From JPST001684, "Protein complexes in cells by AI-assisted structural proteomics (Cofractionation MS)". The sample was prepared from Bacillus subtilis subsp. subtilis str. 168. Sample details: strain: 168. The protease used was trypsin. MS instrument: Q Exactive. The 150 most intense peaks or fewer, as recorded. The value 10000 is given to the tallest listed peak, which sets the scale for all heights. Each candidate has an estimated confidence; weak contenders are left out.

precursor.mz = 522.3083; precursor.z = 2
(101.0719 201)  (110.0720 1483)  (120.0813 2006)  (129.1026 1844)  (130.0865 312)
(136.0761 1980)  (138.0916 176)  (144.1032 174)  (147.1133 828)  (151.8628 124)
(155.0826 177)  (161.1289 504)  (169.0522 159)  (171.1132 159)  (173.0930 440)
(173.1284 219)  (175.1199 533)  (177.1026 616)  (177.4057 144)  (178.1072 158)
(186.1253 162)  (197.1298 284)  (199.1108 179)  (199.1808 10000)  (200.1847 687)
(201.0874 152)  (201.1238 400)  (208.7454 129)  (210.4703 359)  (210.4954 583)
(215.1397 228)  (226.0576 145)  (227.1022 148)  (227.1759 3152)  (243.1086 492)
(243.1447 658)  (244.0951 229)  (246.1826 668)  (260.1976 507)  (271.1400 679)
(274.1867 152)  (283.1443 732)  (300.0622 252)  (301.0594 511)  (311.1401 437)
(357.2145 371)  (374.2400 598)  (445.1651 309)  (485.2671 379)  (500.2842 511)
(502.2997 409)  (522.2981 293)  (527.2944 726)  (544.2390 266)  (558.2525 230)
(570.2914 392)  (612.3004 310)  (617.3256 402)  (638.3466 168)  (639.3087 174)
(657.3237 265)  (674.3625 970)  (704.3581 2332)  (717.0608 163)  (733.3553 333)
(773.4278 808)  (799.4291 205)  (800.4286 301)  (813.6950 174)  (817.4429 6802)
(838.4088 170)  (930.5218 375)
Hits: unidentified
Precursor neutral mass: 1042.602 Da